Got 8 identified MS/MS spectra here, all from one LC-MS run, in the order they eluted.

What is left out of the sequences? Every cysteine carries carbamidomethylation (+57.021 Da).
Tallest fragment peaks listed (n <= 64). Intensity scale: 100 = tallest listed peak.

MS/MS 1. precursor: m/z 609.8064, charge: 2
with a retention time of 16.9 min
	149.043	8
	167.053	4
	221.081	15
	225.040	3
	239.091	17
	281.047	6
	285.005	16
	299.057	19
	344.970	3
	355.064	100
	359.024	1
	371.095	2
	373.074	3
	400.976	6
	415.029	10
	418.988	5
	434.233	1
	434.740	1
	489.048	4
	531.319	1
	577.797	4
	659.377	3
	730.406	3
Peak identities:
531.319  y5
659.377  y6 +Q
730.406  y7 +A
Suggested sequence: FGM(ox)HAQVGTVR - 0.90
Error: +0.6 ppm

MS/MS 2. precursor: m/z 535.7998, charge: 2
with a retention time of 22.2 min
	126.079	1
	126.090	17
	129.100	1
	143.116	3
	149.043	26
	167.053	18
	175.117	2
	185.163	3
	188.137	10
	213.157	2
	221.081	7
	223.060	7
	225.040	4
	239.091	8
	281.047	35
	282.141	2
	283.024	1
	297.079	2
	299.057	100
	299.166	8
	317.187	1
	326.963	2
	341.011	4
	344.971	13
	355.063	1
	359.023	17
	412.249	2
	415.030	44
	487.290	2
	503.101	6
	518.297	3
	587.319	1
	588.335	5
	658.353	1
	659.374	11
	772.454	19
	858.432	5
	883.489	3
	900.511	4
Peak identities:
175.117  y1 +R
317.187  y3 +AA
587.319  y6 +AQA
658.353  y7 +A
858.432  y9 +AE
213.157  b2 +IV
185.163  a2
Suggested sequence: IVAEAAQAAAR - 0.90
Error: -2.8 ppm

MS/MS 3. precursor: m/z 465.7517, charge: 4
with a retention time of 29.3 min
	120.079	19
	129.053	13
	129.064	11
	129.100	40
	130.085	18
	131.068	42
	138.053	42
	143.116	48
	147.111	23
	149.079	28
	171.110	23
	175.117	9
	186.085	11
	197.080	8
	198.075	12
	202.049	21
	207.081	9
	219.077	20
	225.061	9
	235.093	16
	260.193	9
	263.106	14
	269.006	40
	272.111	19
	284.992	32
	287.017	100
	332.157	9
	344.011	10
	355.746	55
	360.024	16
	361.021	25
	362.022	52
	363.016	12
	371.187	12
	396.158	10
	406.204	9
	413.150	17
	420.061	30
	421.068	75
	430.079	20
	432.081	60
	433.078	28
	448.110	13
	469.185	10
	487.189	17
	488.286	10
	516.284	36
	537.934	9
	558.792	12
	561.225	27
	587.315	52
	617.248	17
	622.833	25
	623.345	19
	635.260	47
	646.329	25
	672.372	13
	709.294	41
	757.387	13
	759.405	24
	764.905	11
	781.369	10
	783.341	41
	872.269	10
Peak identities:
147.111  y1 +K
260.193  y2 +L
488.286  y4 +PM
587.315  y11++
622.833  y12++ +A
672.372  y13++ +V
764.905  y15++ +GQ
219.077  b2 +AM(ox)
332.157  b3 +I
129.100  y1-H2O
130.085  y1-NH3
623.345  b7-CH4SO
Suggested sequence: AM(ox)IGQVAGGGRTEKPMLK - 0.90
Error: +1.1 ppm

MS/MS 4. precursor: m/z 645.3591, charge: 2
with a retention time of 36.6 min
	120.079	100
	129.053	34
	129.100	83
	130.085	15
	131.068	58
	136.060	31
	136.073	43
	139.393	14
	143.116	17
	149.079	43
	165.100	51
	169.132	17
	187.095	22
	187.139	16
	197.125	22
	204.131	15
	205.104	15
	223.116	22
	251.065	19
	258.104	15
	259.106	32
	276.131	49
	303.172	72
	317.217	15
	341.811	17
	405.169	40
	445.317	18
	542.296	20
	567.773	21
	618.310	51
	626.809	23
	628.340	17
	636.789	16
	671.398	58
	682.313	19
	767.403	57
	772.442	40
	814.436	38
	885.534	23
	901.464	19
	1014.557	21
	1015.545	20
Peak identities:
204.131  y2 +GK
317.217  y3 +L
445.317  y4 +K
671.398  y6 +PE
772.442  y7 +T
885.534  y8 +L
1014.557  y9 +E
276.131  b2 +FQ
405.169  b3 +E
129.100  y1-H2O
130.085  y1-NH3
259.106  b2-NH3
120.079  immonium F
Suggested sequence: FQELTPEKLGK - 0.99
Error: +0.7 ppm

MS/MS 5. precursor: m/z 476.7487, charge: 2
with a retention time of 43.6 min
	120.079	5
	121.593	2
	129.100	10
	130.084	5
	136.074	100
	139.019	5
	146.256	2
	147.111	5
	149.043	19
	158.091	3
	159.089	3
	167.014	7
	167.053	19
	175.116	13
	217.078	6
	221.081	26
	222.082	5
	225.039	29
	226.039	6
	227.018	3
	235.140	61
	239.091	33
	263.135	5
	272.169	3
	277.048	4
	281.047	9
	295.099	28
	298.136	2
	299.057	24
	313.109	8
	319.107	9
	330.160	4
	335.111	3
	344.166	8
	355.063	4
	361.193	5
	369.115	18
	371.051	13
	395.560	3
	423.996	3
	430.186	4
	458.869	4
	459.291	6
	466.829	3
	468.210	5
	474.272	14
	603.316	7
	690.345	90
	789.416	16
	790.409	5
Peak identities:
175.116  y1 +R
361.193  y2 +W
474.272  y3 +L
603.316  y4 +E
690.345  y5 +S
789.416  y6 +V
263.135  b2 +YV
158.091  y1-NH3
344.166  y2-NH3
235.140  a2
217.078  internal SE
330.160  internal SEL
136.074  immonium Y
159.089  immonium W
Suggested sequence: YVSELWR - 0.99
Error: +1.5 ppm

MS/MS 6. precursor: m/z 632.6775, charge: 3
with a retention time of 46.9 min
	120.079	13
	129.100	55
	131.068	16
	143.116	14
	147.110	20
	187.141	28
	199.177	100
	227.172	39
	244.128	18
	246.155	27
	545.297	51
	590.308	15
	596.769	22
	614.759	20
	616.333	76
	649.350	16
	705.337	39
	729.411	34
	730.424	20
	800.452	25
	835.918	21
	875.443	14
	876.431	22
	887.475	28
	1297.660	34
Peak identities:
246.155  y2 +AR
545.297  y5 +GLE
616.333  y6 +A
729.411  y7 +I
800.452  y8 +A
887.475  y9 +S
1297.660  y13
227.172  b2 +LL
199.177  a2
244.128  internal DK
Suggested sequence: LLEDKPGQQSAIAGLEAR - 0.90
Error: -0.3 ppm; Protein match: Protein KINESIN LIGHT CHAIN-RELATED 1 (KLCR1, O81629)

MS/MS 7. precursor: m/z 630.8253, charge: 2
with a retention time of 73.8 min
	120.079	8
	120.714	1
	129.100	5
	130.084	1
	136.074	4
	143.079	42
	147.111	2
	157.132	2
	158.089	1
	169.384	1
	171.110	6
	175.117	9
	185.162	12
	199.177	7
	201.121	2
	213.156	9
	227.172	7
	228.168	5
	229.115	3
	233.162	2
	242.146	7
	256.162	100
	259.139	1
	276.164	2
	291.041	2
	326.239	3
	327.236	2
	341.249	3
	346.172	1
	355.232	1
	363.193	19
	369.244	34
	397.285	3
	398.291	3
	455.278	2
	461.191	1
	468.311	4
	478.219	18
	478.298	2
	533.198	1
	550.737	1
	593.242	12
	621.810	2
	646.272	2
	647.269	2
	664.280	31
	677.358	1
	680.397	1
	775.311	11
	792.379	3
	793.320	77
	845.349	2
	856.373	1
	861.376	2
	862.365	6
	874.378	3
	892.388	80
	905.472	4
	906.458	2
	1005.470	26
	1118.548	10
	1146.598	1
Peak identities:
175.117  y1 +R
276.164  y2 +T
363.193  y3 +S
478.219  y4 +D
593.242  y5 +D
213.156  b2 +VL
326.239  b3 +L
158.089  y1-NH3
259.139  y2-NH3
461.191  y4-NH3
185.162  a2
621.810  precursor-H2O++
Suggested sequence: VLLVENDDSTR - 0.90
Error: +0.2 ppm

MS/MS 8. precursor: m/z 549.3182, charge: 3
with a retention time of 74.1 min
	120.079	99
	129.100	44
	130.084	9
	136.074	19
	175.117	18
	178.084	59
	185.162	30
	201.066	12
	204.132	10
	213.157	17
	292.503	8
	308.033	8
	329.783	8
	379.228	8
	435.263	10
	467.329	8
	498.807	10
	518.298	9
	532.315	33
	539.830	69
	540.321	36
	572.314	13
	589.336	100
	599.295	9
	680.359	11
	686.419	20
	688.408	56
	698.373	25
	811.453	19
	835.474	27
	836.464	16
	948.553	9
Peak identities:
175.117  y1 +R
435.263  y3 +FL
532.315  y4 +P
589.336  y5 +G
688.408  y6 +V
835.474  y7 +F
948.553  y8 +I
213.157  b2 +VL
698.373  b6
811.453  b7 +I
572.314  y5-NH3
680.359  b6-H2O
185.162  a2
120.079  immonium F
Suggested sequence: VLNDKQIFVGPFLR - 0.99
Error: -1.5 ppm

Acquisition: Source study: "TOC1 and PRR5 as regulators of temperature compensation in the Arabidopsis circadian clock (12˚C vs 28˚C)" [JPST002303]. The sample was taken from Arabidopsis thaliana. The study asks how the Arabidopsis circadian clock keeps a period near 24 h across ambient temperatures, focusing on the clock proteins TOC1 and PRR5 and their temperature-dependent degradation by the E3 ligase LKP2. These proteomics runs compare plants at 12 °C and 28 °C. The digesting enzyme was trypsin. The measurements used Orbitrap Exploris 480 as the mass spectrometer and HCD for fragmentation.